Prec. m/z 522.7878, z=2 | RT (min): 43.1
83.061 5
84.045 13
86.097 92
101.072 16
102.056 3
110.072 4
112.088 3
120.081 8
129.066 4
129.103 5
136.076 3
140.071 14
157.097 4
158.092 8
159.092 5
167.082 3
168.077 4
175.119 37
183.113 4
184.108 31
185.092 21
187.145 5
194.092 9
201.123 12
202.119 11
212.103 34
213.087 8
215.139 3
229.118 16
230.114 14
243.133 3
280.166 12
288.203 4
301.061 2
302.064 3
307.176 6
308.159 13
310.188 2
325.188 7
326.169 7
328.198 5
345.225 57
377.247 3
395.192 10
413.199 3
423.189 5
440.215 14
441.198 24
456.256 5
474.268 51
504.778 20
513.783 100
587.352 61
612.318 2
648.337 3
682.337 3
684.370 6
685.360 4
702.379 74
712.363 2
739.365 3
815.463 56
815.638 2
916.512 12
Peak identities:
y1	175.119
y2	288.203
y3	345.225
y4	474.268
y5	587.352
y6	702.379
y7	815.463
y8	916.512
b2	230.114
y1-NH3	158.092
y3-NH3	328.198
y4-H2O	456.256
y6-H2O	684.370
b2-H2O	212.103
b2-NH3	213.087
b3-H2O	325.188
b3-NH3	326.169
b4-H2O	440.215
b4-NH3	441.198
b6-H2O	682.337
b7-H2O	739.365
a1	101.072
a2	202.119
p-H2O 2+	513.783
internal TL-CO	187.145
internal LD-CO	201.123
internal TL	215.139
internal LD	229.118
internal LE	243.133
imm. E-H2O	84.045
imm. L/I	86.097
imm. E	102.056
imm. R-NH3	112.088
First choice: QTLDLEGLR
How sure: confident
Calculated mass: 1043.5611 Da
Explained intensity: 78%
Observed mass: 1043.561 Da

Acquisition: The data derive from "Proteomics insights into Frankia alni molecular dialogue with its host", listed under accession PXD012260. This sample is of Frankia alni ACN14a origin. Recorded for this sample: strain: ACN14a. Digestion enzyme: trypsin. Analysis was carried out on Q Exactive.